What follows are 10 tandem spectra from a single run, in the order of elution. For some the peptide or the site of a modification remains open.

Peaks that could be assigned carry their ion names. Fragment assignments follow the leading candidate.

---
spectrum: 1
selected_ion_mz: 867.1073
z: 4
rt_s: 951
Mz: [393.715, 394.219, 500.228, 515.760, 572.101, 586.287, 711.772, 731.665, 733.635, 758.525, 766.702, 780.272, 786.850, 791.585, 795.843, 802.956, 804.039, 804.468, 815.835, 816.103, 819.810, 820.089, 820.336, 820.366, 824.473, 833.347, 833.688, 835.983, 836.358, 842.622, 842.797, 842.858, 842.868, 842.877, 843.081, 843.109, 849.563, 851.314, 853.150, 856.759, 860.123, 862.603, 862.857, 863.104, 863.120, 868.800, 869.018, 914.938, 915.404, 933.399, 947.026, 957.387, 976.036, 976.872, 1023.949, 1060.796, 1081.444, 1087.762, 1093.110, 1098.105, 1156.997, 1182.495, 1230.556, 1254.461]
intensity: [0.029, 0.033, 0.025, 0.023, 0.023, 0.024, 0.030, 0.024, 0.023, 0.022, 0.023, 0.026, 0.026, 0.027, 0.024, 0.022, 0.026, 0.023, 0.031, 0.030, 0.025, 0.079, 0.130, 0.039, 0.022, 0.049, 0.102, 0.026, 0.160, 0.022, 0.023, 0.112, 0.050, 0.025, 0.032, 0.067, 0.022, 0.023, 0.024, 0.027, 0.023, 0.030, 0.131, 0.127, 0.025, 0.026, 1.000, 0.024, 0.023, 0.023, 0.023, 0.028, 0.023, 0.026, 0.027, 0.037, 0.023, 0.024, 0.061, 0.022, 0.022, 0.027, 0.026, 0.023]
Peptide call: none found

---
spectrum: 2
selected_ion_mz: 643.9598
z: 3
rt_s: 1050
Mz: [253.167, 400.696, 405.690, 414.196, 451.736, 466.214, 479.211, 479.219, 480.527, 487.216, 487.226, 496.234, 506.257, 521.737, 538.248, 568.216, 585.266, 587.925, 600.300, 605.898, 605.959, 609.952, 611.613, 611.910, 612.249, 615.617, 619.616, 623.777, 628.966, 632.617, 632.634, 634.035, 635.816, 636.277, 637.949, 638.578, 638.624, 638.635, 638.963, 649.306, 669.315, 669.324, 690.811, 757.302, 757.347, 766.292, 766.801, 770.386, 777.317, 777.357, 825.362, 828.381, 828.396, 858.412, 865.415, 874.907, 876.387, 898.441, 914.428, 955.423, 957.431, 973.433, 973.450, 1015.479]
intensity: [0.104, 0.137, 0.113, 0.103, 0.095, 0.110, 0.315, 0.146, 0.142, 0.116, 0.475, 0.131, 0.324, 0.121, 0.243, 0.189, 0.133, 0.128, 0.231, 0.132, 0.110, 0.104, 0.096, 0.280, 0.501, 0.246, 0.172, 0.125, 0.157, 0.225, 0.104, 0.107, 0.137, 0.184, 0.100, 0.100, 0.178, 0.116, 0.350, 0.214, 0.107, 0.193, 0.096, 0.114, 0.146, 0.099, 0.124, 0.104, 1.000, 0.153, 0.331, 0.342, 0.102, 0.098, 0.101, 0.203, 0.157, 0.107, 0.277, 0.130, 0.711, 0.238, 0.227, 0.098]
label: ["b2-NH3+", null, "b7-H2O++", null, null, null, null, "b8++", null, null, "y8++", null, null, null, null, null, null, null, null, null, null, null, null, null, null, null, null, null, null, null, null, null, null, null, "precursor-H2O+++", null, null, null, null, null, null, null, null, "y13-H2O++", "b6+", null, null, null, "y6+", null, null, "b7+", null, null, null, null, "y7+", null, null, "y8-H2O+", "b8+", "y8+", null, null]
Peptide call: LREDENAEPVGTTY[Phospho]QK
Assignment confidence: fairly high
Molecular formula: C78H125N22O33P | Mass error: +3.0 ppm | Bond coverage: 5 of 15 | Source protein: Drebrin (DBN1, Q16643) | Order not fixed by the main ion series: L1-N6, G11-K16

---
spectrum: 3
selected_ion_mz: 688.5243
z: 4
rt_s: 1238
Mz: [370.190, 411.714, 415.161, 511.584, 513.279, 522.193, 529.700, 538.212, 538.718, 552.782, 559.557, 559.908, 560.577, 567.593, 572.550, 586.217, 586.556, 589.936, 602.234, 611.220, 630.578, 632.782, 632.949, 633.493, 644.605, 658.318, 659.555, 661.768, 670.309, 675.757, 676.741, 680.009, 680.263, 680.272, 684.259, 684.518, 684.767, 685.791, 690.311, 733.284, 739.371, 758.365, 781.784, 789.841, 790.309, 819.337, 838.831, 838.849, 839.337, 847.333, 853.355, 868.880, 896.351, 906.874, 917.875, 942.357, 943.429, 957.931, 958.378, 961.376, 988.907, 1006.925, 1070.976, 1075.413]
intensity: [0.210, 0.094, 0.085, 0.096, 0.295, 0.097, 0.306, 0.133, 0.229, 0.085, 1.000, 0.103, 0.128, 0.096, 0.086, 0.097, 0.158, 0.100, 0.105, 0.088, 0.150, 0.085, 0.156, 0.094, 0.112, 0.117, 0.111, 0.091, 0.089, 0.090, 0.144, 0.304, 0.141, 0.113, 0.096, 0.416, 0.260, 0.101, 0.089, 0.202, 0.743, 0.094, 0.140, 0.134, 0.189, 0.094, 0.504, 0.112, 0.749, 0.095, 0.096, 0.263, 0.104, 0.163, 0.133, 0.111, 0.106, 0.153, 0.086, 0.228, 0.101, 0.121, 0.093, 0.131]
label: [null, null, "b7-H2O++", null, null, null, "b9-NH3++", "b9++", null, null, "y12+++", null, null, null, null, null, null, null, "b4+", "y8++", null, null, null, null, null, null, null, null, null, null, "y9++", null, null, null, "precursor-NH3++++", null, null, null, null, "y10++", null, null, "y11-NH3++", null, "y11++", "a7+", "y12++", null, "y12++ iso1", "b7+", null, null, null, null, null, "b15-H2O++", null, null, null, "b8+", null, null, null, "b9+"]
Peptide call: Y[Phospho]RTTSSANNPNLMY[Phospho]QDEC[Carbamidomethyl]DRR
Assignment confidence: fairly high
Molecular formula: C104H165N35O45P2S2 | Mass error: +2.4 ppm | Bond coverage: 8 of 20 | Source protein: Probable ATP-dependent RNA helicase DDX17 (DDX17, Q92841) | Order not fixed by the main ion series: Y1-T4, S5-A7, Y14-R21

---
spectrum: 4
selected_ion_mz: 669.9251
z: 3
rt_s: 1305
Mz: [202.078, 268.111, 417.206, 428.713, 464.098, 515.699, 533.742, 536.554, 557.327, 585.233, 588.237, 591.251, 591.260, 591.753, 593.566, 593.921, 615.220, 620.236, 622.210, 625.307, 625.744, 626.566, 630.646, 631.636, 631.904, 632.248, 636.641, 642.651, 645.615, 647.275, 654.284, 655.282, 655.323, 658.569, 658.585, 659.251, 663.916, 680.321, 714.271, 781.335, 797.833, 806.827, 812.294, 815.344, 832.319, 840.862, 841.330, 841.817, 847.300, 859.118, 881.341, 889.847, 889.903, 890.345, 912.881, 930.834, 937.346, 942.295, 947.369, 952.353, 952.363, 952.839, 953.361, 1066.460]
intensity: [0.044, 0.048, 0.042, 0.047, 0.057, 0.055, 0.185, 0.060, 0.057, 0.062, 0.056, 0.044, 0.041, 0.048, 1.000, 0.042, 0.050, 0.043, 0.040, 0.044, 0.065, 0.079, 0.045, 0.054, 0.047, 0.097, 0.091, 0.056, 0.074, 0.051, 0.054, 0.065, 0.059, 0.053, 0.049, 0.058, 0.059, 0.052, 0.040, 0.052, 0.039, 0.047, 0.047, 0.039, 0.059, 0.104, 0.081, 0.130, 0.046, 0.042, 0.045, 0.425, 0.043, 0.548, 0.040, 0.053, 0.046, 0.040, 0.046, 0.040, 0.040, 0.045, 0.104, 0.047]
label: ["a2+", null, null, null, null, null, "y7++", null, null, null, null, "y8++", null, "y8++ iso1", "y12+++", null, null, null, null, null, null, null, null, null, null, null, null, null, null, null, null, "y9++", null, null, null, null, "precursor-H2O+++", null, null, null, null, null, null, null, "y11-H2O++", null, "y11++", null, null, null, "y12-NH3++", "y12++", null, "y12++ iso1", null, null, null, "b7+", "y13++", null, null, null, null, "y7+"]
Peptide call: NDPY[Phospho]EQDIREY[Phospho]SYR
Assignment confidence: low
Other candidates: NDPY[Phospho]EQDIREYSY[Phospho]R, low; NDPY[Phospho]EQDIREYS[Phospho]YR, very low
Source protein: Msx2-interacting protein (SPEN, Q96T58)

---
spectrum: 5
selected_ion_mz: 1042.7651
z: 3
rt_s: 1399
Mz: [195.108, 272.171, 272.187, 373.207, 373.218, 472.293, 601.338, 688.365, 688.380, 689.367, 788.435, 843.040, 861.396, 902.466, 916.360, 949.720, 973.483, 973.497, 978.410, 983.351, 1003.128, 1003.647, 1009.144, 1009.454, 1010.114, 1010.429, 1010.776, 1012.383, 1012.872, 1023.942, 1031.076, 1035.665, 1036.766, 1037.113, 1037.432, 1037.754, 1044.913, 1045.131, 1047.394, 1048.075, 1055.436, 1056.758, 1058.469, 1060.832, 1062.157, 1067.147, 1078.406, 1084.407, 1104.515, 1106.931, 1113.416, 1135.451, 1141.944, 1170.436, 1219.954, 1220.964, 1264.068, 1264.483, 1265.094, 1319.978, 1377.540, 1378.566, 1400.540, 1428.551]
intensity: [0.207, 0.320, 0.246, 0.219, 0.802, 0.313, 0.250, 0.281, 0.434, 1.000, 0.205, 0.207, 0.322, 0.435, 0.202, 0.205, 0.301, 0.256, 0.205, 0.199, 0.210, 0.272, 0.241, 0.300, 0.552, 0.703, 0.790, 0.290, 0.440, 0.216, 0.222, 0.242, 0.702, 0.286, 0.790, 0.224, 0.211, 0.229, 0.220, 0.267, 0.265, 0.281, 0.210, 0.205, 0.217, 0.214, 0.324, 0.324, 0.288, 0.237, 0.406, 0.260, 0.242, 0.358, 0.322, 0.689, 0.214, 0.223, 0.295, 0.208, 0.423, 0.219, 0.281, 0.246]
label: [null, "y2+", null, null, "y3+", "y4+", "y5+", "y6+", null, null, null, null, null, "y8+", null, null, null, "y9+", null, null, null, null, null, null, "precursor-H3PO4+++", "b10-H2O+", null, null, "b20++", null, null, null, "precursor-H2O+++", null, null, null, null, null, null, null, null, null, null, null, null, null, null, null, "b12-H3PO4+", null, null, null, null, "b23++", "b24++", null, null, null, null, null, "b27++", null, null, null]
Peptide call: KVTS[Phospho]PSSSSSSSSSDSESDDEADVSEVTPR
Assignment confidence: very low
Other candidates: KVTSPS[Phospho]SSSSSSSSDSESDDEADVSEVTPR, very low; KVTSPSS[Phospho]SSSSSSSDSESDDEADVSEVTPR, very low; KVTSPSSS[Phospho]SSSSSSDSESDDEADVSEVTPR, very low

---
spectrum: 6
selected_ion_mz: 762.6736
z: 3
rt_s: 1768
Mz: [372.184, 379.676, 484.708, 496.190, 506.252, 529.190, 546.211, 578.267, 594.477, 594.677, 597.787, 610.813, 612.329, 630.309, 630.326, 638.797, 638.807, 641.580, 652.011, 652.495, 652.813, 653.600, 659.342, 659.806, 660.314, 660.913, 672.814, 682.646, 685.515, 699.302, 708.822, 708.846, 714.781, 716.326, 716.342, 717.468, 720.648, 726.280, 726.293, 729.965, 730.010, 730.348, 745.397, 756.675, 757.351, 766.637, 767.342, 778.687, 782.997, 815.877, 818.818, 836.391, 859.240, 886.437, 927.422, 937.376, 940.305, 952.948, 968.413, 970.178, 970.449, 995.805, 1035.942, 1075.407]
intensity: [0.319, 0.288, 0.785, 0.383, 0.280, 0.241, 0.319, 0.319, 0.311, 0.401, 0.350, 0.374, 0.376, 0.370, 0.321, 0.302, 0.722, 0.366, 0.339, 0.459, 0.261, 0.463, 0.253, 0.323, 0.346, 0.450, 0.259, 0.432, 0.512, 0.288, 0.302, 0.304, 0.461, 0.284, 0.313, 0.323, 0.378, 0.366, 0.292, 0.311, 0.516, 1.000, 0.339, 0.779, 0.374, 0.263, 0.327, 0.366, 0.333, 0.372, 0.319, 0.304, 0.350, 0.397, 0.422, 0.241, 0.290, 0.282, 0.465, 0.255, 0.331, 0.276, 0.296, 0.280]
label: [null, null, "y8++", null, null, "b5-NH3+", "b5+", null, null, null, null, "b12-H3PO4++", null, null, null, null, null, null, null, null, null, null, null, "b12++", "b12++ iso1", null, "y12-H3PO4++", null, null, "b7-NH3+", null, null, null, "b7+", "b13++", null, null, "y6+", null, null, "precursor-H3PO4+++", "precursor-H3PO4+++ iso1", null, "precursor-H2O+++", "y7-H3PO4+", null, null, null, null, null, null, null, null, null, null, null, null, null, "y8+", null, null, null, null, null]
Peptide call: SDSQQAVKS[Phospho]PPLLES[Phospho]PDATR
Assignment confidence: fairly high
Molecular formula: C89H150N26O40P2 | Mass error: +0.5 ppm | Bond coverage: 5 of 19 | Source protein: Sorting nexin-17 (SNX17, Q15036) | Order not fixed by the main ion series: S1-Q5, A6-V7, K8-L12, S15-R20

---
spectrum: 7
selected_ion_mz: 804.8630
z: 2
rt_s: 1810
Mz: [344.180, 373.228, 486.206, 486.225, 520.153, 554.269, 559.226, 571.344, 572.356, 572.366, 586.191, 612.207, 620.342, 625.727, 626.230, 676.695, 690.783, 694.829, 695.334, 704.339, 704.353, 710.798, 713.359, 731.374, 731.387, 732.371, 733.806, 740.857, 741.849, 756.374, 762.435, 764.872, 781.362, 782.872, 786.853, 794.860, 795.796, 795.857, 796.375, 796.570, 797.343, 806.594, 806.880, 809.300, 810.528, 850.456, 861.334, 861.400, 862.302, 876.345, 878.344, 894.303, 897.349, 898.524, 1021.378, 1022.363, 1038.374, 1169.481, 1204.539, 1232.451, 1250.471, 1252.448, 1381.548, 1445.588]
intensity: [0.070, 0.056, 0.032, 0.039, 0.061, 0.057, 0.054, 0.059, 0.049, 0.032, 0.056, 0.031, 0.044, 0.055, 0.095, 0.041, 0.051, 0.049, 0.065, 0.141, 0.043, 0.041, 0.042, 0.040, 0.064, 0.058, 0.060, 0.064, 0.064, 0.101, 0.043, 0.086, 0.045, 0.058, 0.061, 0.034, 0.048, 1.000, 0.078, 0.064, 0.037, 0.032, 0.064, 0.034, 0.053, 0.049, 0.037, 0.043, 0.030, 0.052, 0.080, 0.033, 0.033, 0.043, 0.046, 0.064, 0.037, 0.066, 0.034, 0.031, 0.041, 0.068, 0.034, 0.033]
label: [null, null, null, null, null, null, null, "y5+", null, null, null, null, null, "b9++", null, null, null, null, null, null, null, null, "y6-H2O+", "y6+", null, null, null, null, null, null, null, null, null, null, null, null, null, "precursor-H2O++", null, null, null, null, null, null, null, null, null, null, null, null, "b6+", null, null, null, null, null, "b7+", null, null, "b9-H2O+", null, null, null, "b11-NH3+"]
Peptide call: ERYSY[Phospho]VC[Carbamidomethyl]PDLVK
Assignment confidence: low
Other candidates: ERY[Phospho]SYVC[Carbamidomethyl]PDLVK, very low
Source protein: Actin-related protein 3 (ACTR3, P61158)

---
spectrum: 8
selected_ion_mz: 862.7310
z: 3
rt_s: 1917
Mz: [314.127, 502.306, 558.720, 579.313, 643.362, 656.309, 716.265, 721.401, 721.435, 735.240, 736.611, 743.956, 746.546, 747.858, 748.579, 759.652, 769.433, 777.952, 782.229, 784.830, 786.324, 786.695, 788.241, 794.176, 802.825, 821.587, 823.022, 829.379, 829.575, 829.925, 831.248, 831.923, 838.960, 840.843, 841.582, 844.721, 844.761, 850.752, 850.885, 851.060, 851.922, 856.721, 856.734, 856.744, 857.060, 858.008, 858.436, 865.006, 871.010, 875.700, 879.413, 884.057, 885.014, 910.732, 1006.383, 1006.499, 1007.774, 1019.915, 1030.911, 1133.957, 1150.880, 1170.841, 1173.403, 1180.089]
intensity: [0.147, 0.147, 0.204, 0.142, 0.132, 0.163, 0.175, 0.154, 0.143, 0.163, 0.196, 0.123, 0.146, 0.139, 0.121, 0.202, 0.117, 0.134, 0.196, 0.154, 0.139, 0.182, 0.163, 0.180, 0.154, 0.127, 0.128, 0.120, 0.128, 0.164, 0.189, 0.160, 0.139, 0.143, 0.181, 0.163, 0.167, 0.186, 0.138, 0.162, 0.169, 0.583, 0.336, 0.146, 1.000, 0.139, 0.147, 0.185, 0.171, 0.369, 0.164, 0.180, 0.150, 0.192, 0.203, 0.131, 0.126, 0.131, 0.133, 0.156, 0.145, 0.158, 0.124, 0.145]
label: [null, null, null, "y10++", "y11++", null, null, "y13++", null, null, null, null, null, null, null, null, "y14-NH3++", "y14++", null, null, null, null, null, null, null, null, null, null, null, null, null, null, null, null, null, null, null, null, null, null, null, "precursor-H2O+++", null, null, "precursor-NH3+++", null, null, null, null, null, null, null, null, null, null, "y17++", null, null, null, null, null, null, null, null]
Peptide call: ETTY[Phospho]Y[Phospho]DVLGVKPNATQEELKK
Assignment confidence: low
Other candidates: ET[Phospho]TYY[Phospho]DVLGVKPNATQEELKK, very low; ETT[Phospho]YY[Phospho]DVLGVKPNATQEELKK, very low; ETT[Phospho]Y[Phospho]YDVLGVKPNATQEELKK, very low
Source protein: DnaJ homolog subfamily A member 1 (DNAJA1, P31689)

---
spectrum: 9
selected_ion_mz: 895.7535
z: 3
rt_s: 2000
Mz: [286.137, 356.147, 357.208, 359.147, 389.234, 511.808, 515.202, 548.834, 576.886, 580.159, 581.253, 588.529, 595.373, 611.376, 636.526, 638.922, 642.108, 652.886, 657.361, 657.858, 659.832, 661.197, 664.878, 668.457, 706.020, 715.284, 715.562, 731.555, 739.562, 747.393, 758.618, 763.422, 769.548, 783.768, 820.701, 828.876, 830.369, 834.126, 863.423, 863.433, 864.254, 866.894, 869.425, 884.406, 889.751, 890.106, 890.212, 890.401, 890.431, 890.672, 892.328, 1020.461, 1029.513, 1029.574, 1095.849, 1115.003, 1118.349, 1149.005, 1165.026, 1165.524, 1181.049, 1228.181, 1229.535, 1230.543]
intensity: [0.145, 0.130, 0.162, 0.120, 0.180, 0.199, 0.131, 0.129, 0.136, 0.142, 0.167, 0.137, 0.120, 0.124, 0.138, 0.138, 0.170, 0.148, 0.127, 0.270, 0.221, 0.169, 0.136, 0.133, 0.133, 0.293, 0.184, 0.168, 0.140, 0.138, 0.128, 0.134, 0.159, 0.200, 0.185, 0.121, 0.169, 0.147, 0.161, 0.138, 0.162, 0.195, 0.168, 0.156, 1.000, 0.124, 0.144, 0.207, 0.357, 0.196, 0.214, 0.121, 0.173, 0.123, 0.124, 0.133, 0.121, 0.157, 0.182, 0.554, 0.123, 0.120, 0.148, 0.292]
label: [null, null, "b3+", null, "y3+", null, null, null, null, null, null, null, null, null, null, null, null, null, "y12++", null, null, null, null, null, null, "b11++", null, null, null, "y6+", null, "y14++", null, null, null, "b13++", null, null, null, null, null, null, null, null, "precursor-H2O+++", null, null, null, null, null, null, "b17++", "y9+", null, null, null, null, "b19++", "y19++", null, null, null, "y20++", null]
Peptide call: VKETTY[Phospho]Y[Phospho]DVLGVKPNATQEELK
Assignment confidence: fairly high
Molecular formula: C113H183N27O44P2 | Mass error: -0.0 ppm | Bond coverage: 9 of 21 | Source protein: DnaJ homolog subfamily A member 1 (DNAJA1, P31689) | Order not fixed by the main ion series: V1-K2, T4-D8, V9-L10, V12-K13, P14-A16, Q18-E19, E20-K22

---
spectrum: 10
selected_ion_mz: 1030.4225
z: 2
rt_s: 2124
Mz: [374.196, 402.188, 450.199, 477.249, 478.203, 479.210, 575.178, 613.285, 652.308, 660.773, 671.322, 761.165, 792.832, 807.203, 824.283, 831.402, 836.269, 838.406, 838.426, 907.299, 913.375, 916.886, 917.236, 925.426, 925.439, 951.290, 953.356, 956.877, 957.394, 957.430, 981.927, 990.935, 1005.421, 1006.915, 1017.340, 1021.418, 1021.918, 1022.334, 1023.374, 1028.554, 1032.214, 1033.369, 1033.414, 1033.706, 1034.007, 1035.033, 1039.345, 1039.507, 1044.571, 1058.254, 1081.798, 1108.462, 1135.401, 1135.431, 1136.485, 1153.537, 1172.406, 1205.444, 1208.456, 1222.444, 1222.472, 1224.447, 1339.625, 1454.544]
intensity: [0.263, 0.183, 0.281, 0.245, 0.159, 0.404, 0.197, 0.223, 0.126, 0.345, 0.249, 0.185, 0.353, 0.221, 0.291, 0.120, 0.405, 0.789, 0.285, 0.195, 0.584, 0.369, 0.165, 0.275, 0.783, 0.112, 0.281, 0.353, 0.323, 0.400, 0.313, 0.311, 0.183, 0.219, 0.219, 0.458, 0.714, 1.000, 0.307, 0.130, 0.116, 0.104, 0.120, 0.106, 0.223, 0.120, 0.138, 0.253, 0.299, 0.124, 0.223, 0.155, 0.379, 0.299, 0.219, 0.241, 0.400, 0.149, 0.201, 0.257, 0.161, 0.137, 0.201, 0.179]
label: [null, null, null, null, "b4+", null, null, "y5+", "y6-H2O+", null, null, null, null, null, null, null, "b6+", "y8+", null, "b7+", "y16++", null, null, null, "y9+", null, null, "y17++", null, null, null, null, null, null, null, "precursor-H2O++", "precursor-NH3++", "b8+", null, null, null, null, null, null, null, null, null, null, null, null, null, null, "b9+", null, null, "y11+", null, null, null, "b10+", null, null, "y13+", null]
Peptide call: FSGWY[Phospho]DADLSPAGHEEAK
Assignment confidence: high
Molecular formula: C89H123N22O33P | Mass error: -2.7 ppm | Bond coverage: 10 of 17 | Source protein: Phosphoglycerate mutase 1 (PGAM1, P18669) | Order not fixed by the main ion series: G3-W4, P11-G13, H14-K18

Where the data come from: Derived from Homo sapiens. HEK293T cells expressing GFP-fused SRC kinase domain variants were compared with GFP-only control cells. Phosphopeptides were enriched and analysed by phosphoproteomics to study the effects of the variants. Experimental condition: strain: HEK293T; material: cell lysate; extract: TiO2 phosphopeptide enrichment. Proteolytic enzyme: trypsin.